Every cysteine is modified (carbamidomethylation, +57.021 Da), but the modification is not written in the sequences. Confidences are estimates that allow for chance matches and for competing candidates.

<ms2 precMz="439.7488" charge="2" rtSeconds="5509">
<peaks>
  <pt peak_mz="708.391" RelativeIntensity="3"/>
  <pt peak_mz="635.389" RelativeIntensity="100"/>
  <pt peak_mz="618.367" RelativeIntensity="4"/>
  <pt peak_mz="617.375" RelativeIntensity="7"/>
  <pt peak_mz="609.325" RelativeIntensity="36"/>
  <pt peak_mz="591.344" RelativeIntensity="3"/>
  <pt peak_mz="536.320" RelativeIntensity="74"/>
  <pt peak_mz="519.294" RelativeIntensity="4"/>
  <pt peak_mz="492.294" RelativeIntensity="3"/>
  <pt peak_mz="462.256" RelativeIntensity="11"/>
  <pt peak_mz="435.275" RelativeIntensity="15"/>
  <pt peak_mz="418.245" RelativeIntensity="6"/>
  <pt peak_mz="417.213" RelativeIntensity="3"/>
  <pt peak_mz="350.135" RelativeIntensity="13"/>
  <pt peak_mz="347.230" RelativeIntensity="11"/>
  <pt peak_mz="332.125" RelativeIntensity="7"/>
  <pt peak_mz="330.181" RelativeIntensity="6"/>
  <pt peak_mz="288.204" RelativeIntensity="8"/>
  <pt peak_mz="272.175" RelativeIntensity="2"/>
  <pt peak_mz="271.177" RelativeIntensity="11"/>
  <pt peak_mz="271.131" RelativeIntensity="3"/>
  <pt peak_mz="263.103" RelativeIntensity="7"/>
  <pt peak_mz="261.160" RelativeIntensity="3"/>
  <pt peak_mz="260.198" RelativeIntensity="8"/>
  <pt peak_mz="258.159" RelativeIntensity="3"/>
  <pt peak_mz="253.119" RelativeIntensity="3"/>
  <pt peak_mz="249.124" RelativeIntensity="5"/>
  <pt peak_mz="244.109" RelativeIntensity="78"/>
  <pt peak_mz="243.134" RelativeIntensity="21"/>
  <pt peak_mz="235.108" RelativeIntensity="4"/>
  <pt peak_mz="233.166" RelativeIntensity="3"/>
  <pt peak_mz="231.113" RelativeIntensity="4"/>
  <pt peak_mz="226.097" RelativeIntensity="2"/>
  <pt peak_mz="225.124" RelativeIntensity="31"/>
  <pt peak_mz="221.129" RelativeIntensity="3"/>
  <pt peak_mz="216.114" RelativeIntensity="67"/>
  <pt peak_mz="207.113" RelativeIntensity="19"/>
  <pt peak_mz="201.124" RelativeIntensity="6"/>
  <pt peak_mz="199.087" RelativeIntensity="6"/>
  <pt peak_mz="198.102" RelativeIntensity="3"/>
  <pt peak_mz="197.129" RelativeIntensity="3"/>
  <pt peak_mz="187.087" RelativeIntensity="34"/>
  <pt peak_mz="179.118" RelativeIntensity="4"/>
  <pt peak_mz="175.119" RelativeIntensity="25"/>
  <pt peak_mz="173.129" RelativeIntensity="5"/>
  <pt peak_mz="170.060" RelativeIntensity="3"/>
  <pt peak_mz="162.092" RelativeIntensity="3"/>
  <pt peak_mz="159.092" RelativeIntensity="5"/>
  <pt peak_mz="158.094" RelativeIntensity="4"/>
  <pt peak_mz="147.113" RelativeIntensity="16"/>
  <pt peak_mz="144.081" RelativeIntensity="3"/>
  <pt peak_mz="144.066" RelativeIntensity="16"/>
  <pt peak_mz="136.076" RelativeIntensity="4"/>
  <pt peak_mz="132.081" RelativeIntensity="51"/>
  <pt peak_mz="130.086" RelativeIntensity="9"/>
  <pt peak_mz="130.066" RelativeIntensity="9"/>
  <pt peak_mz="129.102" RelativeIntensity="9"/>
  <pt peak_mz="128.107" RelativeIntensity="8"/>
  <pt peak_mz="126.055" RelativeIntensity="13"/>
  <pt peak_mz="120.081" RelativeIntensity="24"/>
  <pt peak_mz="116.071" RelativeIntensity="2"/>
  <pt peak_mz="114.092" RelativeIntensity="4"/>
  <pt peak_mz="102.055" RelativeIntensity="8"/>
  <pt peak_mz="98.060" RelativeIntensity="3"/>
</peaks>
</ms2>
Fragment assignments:
y1 +R 175.119
y2 +L 288.204
y3 +F 435.275
y4 +T 536.320
y5 +V 635.389
b2 +GW 244.109
y1-NH3 158.094
y2-NH3 271.177
y3-NH3 418.245
y4-NH3 519.294
y5-H2O 617.375
y5-NH3 618.367
b2-H2O 226.097
a2 216.114
VT-CO internal 173.129
VT internal 201.124
TF-CO internal 221.129
TF-H2O internal 231.113
FL-CO internal 233.166
TF internal 249.124
FL internal 261.160
imm. F 120.081
imm. W 159.092
Best match: GWVTFLR (high)
Elemental formula: C43H63N11O9
Precursor mass error: +2.3 ppm
Explained intensity: 53%
Precursor neutral mass: 877.483 Da

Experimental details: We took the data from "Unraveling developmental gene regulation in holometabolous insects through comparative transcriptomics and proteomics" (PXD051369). The sample under study is from Bombyx mori. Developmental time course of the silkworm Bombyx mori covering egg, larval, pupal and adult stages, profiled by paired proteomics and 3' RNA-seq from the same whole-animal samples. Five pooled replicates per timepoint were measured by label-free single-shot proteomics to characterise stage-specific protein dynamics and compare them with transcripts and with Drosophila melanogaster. Sample details: material: whole animal; time: pupa, day 3 post-pupation; stage: pupa. Protease used: trypsin. Acquired on Orbitrap Exploris 480 with HCD.